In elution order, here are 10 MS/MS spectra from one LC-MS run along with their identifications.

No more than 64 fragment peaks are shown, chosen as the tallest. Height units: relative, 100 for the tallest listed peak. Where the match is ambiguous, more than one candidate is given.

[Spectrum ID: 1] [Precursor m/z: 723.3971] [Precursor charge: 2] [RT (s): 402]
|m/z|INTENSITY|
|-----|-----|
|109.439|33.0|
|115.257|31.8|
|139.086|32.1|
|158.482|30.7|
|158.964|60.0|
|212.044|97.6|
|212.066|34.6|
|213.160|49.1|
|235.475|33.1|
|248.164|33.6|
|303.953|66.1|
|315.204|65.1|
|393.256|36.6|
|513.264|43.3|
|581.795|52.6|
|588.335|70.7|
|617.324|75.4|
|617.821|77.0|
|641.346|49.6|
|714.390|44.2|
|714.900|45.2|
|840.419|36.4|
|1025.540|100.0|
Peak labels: y2 +TK at 248.164; y6 at 588.335; y8 +DH at 840.419; y10 +GK at 1025.540; y10++ at 513.264; y11++ +H at 581.795; y12++ +A at 617.324; b2 +VI at 213.160; b13-H2O++ at 641.346; prec-H2O++ at 714.390; y12++ isotope at 617.821
Putative peptide: VIAHGKDHPTAATK (probable, 90%)

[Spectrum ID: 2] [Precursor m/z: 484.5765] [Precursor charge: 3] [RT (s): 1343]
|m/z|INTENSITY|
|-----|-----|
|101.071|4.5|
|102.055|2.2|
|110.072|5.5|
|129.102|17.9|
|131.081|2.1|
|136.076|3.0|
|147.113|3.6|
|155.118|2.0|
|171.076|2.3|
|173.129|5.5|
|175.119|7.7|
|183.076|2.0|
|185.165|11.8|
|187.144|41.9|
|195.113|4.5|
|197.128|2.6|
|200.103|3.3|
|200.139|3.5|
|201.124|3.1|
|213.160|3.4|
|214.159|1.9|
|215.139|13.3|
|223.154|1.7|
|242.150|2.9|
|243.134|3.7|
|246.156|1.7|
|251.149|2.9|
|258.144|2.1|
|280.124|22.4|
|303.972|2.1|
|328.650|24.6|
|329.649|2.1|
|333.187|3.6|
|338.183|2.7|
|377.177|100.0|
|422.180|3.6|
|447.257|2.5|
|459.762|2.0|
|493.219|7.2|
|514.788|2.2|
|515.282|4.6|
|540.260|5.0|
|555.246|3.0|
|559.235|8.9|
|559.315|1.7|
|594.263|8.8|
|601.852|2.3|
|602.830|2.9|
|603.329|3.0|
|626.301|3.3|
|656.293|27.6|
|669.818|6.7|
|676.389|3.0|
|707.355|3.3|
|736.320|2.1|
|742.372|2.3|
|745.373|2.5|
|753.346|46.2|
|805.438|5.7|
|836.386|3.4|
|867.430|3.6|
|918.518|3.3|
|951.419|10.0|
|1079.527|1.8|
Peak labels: y1 +R at 175.119; y2 +A at 246.156; y3 +S at 333.187; y4 +C(cam) at 493.219; y5 +T at 594.263; y6 +L at 707.355; y7 +E at 836.386; y8 +D at 951.419; y9 +K at 1079.527; y9++ at 540.260; y11++ +TA at 626.301; y12++ +S at 669.818; b2 +LS at 201.124; b7 at 745.373; b5-H2O++ at 242.150; a2 at 173.129; imm. E at 102.055
Putative peptide: LSTAKDELTC(cam)SAR (secure, 99%)

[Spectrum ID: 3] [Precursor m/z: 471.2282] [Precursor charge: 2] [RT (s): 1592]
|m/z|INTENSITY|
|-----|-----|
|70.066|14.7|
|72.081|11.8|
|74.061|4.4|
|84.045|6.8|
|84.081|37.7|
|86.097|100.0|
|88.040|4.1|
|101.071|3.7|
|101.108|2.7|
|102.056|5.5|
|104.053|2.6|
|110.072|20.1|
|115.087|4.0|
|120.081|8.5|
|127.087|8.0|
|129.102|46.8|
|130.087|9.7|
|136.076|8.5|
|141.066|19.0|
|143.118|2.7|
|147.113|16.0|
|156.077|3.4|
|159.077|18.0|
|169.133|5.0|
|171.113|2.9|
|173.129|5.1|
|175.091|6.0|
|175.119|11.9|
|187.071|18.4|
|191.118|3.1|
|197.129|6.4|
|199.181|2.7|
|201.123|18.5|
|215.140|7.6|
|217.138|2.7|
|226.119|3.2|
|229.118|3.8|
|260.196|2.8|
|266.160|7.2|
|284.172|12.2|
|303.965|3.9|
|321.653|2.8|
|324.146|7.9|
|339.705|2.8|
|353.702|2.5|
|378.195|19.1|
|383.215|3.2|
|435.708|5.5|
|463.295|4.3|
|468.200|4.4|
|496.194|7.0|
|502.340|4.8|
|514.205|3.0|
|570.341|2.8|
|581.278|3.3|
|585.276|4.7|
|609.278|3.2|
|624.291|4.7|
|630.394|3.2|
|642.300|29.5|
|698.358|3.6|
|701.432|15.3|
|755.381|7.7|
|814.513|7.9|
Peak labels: y1 +K at 147.113; y2 +H at 284.172; y4 +DW at 585.276; y5 +G at 642.300; y5++ at 321.653; y6 +L at 755.381; y6++ at 378.195; y7++ +D at 435.708; b2 +AD at 187.071; y1-H2O at 129.102; y1-NH3 at 130.087; y2-H2O at 266.160; y5-H2O at 624.291; a2 at 159.077; internal LG-CO at 143.118; internal LG at 171.113; internal DL-CO at 201.123; internal DL at 229.118; internal WH at 324.146; internal GDWH at 496.194; imm. K-NH3 at 84.081; imm. L/I at 86.097; imm. D at 88.040; imm. K at 101.108; imm. H at 110.072
Putative peptide: ADLGDWHK (secure, 99%)

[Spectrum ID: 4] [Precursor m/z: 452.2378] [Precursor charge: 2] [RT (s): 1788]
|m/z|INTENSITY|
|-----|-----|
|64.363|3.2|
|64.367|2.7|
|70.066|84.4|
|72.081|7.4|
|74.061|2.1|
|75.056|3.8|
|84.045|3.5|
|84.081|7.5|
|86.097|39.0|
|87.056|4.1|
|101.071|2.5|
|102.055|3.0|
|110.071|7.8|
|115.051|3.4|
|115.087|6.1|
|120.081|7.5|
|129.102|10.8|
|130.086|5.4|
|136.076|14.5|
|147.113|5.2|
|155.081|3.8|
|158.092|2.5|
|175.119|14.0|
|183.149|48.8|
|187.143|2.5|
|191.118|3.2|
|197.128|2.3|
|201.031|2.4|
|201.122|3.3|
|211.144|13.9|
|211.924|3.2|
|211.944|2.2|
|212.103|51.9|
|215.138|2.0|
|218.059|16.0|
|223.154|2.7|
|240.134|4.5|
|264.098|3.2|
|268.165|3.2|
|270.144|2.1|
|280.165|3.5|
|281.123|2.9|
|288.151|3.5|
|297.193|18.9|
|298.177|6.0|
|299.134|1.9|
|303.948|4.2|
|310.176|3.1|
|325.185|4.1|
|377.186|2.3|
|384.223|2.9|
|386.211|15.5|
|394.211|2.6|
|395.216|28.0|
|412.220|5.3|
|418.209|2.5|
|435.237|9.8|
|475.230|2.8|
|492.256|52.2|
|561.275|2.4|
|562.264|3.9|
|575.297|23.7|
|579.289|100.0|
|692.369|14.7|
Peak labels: y1 +R at 175.119; y3 +PY at 435.237; y4 +G at 492.256; y5 +S at 579.289; y6 +L at 692.369; y7++ +P at 395.216; b2 +GG at 115.051; b3 +P at 212.103; b4 +L at 325.185; b5 +S at 412.220; y1-NH3 at 158.092; y3-NH3 at 418.209; y4-NH3 at 475.230; y5-H2O at 561.275; y5-NH3 at 562.264; y7-H2O++ at 386.211; b5-H2O at 394.211; a2 at 87.056; a4 at 297.193; a5 at 384.223; internal GP at 155.081; internal PL-CO at 183.149; internal LS at 201.122; internal PL at 211.144; internal GPL at 268.165; internal PLS-H2O at 280.165; internal PLS at 298.177; imm. P at 70.066; imm. L/I at 86.097; imm. Y at 136.076
Putative peptide: GGPLSGPYR (secure, 99%)

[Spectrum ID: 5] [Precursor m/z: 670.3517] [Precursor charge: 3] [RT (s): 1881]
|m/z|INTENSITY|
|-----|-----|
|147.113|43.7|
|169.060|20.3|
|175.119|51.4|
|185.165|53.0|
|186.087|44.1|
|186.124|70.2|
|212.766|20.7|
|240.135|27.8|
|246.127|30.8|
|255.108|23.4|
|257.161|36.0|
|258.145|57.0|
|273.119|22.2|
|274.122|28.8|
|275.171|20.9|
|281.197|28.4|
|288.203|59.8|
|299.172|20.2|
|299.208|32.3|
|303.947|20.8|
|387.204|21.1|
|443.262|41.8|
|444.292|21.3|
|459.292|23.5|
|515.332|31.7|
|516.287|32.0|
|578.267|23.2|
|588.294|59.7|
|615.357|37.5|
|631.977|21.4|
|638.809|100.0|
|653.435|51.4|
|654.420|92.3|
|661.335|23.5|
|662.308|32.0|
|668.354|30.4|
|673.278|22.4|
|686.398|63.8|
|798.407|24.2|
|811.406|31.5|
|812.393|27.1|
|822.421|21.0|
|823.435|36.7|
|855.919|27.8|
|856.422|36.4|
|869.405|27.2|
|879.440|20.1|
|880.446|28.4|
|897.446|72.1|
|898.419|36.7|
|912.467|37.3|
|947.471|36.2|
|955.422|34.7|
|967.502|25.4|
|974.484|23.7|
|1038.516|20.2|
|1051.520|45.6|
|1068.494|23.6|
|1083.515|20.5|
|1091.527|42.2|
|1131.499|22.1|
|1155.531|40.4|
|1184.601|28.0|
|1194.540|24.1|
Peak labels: y1 +K at 147.113; y2 +Q at 275.171; y4 +AI at 459.292; y14++ at 798.407; y15++ +D at 855.919; y16++ +L at 912.467; b2 +GK at 186.124; b3 +L at 299.208; b15++ at 811.406; y2-H2O at 257.161; y2-NH3 at 258.145; y17-H2O++ at 967.502; b3-H2O at 281.197; y15++ isotope at 856.422
Putative peptide: GKLDSWKEGPHTVDAIQK (probable, 90%)

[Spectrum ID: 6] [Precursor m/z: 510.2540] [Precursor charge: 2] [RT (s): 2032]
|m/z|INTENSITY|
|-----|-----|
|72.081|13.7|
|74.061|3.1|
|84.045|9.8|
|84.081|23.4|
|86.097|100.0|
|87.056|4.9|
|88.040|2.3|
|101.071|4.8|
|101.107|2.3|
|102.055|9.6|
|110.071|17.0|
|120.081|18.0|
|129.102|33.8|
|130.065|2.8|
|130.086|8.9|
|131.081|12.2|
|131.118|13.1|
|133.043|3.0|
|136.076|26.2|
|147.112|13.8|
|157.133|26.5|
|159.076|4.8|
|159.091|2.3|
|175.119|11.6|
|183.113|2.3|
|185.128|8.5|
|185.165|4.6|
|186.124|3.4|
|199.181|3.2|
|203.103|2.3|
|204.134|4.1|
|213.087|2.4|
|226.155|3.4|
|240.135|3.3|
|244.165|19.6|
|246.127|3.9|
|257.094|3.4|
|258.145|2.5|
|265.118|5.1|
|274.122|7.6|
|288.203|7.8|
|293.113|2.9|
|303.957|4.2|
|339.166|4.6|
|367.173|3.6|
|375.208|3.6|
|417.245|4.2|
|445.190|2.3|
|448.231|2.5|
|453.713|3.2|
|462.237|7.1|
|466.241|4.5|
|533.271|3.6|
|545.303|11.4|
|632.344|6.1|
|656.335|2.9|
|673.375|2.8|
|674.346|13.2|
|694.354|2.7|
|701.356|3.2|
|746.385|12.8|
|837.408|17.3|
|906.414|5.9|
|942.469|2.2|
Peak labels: y1 +K at 147.112; y2 +P at 244.165; y3 +M at 375.208; y4 +S at 462.237; y6 +GI at 632.344; y7 +N at 746.385; y8 +C(cam) at 906.414; y8++ at 453.713; b2 +IC(cam) at 274.122; b4 +NG at 445.190; y1-H2O at 129.102; y1-NH3 at 130.086; y2-H2O at 226.155; a2 at 246.127; internal GIS-H2O at 240.135; internal GIS at 258.145; imm. K-NH3 at 84.081; imm. L/I at 86.097; imm. N at 87.056; imm. K at 101.107; imm. C(cam) at 133.043
Putative peptide: IC(cam)NGISMPK (secure, 99%)

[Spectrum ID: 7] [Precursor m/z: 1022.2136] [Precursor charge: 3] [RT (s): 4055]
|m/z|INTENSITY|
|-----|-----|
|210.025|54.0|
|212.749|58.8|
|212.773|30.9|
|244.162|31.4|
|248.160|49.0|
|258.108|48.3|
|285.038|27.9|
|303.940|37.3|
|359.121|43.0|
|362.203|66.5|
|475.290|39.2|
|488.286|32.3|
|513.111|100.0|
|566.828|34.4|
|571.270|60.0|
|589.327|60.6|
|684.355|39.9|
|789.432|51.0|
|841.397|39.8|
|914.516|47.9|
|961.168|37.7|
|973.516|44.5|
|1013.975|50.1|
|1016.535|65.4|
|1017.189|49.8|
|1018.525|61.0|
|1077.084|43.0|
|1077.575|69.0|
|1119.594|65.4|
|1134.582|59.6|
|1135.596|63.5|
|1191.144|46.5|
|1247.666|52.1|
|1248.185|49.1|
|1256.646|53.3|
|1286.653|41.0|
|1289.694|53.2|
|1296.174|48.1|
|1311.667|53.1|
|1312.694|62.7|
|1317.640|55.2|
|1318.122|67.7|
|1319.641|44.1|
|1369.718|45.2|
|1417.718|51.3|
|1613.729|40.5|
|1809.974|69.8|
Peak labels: y2 +TK at 248.160; y3 +N at 362.203; y4 +I at 475.290; y10 at 1119.594; y11 +H at 1256.646; y12 +L at 1369.718; y19++ at 1077.084; y20++ +D at 1134.582; y21++ +L at 1191.144; y22++ +L at 1247.666; b5 at 571.270; b6 +L at 684.355; b17++ at 973.516; b23-H2O++ at 1286.653; prec-NH3+++ at 1016.535
Putative peptide: IAEQELLDASERVQLLHTQNTSLINTK (probable, 90%)

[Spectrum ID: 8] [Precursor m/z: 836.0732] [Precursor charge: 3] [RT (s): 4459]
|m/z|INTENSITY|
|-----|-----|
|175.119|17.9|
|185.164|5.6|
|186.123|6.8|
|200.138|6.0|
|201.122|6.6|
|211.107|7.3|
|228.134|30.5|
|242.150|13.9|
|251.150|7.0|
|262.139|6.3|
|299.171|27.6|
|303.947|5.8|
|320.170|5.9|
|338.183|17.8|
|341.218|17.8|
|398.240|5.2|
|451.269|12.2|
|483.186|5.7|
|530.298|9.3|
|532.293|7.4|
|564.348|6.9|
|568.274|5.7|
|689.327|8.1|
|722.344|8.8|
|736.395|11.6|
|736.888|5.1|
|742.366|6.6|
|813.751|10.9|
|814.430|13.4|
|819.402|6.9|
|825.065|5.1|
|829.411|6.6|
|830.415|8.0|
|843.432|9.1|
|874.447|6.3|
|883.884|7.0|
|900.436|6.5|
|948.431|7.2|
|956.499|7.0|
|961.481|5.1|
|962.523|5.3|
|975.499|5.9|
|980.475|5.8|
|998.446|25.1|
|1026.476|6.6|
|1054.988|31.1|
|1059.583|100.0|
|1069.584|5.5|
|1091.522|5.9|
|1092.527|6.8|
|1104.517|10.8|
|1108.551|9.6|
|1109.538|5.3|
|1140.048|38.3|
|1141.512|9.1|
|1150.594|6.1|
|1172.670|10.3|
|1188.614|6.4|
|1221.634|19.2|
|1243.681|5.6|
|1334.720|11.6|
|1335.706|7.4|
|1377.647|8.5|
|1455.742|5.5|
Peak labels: y1 +R at 175.119; y4 +NSR at 532.293; y11 at 1377.647; y11++ at 689.327; y14++ +MEE at 883.884; y16++ +TQ at 998.446; y17++ +I at 1054.988; y18++ +V at 1104.517; y19++ +A at 1140.048; b2 +VQ at 228.134; b3 +A at 299.171; b4 +V at 398.240; b2-NH3 at 211.107; a2 at 200.138
Putative peptide: VQAVITQMEEVC(cam)QTIEDNSRR (probable, 90%)

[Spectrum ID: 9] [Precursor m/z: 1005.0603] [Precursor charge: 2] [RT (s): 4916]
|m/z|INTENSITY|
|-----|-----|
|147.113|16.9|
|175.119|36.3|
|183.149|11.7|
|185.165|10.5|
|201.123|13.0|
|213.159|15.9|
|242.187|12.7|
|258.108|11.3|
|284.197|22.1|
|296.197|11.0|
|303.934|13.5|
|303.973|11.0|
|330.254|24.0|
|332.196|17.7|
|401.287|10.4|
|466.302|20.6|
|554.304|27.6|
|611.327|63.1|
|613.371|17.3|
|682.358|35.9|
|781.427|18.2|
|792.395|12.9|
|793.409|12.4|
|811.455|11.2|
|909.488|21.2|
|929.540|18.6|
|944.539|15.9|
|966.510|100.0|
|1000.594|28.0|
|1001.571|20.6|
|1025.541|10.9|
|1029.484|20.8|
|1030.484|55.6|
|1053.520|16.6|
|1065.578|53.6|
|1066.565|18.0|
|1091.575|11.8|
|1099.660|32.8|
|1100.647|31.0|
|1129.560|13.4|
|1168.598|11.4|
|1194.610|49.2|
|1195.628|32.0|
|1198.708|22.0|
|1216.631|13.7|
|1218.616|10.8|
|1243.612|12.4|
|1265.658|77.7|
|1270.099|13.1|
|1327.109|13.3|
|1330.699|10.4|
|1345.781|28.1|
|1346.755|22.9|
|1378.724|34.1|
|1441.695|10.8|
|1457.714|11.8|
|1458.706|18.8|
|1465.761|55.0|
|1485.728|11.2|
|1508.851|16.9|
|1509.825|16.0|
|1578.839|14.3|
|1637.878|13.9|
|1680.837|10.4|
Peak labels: y1 +R at 175.119; y5 at 554.304; y6 +G at 611.327; y7 +A at 682.358; y8 +V at 781.427; y9 +Q at 909.488; y10 +G at 966.510; y11 +V at 1065.578; y12 +E at 1194.610; y13 +A at 1265.658; y14 +L at 1378.724; y15 +S at 1465.761; y16 +L at 1578.839; b2 +VL at 213.159; b3 +A at 284.197; b9 at 944.539; b11 +VG at 1100.647; b6-H2O at 613.371; a2 at 185.165; internal LS at 201.123; internal LAF at 332.196
Putative peptide: VLAFLSLAEVGQVAGPGPQR (secure, 99%)

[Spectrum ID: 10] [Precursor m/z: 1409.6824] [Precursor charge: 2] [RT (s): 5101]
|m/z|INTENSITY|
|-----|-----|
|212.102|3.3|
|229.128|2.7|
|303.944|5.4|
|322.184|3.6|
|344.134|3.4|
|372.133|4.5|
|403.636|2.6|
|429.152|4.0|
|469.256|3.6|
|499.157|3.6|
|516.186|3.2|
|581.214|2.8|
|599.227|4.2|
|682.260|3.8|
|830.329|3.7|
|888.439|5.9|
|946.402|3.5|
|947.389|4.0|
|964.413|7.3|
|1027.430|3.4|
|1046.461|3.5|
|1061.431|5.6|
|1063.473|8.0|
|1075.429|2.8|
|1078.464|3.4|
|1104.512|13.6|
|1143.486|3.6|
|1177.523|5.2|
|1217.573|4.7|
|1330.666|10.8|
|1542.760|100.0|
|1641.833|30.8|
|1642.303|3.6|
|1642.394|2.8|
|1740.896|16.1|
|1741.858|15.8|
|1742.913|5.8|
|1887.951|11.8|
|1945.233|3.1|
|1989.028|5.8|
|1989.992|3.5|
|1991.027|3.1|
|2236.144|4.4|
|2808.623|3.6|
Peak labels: y2 +FR at 322.184; y3 +F at 469.256; y6 +QQY at 888.439; y8 +SE at 1104.512; y9 +I at 1217.573; y10 +L at 1330.666; y12 +PD at 1542.760; y13 +V at 1641.833; y14 +V at 1740.896; y15 +F at 1887.951; y16 +T at 1989.028; b10 at 1078.464; b11 +V at 1177.523; b10-NH3 at 1061.431; internal NP at 212.102; internal PNC(cam) at 372.133; internal PNC(cam)G at 429.152; internal PNC(cam)GS at 516.186
Putative peptide: VNPNC(cam)GSTTFVVPDLISEQQYFFR (probable, 90%)

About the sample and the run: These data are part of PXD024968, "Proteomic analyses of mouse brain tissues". The sample material stems from Mus musculus. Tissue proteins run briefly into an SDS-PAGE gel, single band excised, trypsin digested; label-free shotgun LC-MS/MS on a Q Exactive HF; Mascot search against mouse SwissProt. Proteolytic enzyme: trypsin. Acquisition: HCD on Q Exactive HF.